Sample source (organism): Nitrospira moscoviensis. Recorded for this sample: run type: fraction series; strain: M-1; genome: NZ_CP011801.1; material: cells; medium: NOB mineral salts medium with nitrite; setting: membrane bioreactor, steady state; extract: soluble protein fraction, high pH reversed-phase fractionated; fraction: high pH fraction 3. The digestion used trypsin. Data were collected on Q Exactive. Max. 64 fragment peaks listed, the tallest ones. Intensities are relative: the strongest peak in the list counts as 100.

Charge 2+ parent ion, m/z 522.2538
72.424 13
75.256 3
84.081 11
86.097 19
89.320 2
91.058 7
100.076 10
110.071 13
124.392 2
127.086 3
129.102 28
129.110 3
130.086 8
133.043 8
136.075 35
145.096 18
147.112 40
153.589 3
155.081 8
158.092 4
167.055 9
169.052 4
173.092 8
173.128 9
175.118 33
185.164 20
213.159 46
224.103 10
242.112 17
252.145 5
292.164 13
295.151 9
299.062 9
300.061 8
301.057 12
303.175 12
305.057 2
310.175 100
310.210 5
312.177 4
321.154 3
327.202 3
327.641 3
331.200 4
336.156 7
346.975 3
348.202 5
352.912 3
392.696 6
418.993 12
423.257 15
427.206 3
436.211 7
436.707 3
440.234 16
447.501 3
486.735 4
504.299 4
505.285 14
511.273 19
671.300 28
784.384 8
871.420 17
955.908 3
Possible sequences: {"ATSLC(cam)AHGAR": "99%"}
Formula: C41H70N16O14S | Protein: Formate dehydrogenase, beta subunit (fdsB, A0A0K2GGX0) | Observed mass: 1042.493 Da | Order not shown by the fragments: G8-A9
Peaks accounted for: 86.097: imm. L/I | 110.071: imm. H | 133.043: imm. C(cam) | 145.096: a2+ | 155.081: b2-H2O+ | 158.092: y1-NH3+ | 173.092: b2+ | 175.118: y1+ | 242.112: b3-H2O+ | 303.175: y3+ | 327.641: y6-NH3++ | 336.156: y6++ | 392.696: y7++ | 427.206: y8-H2O++ | 436.211: y8++ | 440.234: y4+ | 486.735: y9++ | 511.273: y5+ | 671.300: y6+ | 784.384: y7+ | 871.420: y8+